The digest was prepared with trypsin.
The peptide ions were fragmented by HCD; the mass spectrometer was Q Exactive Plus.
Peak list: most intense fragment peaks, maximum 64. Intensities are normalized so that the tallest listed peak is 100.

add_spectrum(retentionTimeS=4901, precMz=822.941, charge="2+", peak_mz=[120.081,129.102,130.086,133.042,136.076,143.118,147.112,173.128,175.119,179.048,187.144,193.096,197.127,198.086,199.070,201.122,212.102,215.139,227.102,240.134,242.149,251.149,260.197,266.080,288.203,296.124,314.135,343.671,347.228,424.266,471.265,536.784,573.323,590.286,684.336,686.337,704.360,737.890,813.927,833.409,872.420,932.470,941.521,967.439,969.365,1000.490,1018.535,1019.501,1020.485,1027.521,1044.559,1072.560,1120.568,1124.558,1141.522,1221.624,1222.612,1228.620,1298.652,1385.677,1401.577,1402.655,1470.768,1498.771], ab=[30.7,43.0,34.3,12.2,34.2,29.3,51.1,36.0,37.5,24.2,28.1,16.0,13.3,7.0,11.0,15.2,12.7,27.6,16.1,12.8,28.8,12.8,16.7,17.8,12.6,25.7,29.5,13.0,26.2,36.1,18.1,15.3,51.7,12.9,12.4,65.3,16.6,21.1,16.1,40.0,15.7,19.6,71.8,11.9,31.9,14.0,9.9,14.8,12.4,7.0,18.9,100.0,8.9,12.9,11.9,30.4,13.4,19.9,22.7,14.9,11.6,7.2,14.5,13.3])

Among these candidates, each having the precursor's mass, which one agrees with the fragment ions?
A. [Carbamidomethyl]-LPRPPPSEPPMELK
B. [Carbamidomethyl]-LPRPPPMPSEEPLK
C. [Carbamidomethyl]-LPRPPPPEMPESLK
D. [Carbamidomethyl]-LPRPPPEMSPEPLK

Answer: C, [Carbamidomethyl]-LPRPPPPEMPESLK.

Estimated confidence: 0.85
Peak annotations: 147.112 is y1; 260.197 is y2; 347.228 is y3; 573.323 is y5; 704.360 is y6; 833.409 is y7; 1027.521 is y9; 1124.558 is y10; 1221.624 is y11; 737.890 is y13^2+; 424.266 is b3; 941.521 is b8; 471.265 is b8^2+; 1072.560 is b9; 536.784 is b9^2+; 1298.652 is b11; 1385.677 is b12; 1498.771 is b13; 129.102 is y1-H2O; 130.086 is y1-NH3; 684.336 is b12-H2O^2+; 143.118 is a1; 1044.559 is a9; 1470.768 is a13; 813.927 is parent-H2O^2+; 173.128 is SL-CO internal; 201.122 is SL internal; 227.102 is PE internal; 296.124 is PES-H2O internal; 314.135 is PES internal